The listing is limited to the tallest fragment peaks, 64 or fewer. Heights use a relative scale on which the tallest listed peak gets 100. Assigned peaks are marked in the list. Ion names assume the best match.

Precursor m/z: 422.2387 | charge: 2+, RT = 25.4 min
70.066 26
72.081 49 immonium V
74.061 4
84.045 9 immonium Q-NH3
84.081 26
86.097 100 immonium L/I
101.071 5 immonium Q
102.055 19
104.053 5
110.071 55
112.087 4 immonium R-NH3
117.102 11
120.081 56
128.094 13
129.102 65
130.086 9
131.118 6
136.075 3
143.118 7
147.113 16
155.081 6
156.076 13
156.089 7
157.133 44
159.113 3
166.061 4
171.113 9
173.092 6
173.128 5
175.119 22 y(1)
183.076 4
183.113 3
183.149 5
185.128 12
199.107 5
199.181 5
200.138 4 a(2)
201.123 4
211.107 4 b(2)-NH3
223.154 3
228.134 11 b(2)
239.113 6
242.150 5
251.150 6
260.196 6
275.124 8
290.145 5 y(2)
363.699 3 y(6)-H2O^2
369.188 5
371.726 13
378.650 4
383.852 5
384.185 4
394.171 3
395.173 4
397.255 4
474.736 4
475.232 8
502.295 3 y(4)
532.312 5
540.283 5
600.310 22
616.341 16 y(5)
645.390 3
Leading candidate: VQNLVDR (confidence 0.95)
Mods: none; Molecular formula: C35H62N12O12; Mass error: +2.2 ppm; Cleavages seen: 4 of 6; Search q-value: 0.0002; Neutral mass: 842.463 Da; Residues whose order the peaks leave open: V1-Q2, L4-V5

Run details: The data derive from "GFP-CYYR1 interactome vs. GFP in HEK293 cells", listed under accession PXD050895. Derived from Homo sapiens. The sample: strain: HEK293; material: cell lysate; extract: GFP-Trap affinity pull-down. Protease used: trypsin. Precursors were fragmented using HCD; instrument: Q Exactive HF-X.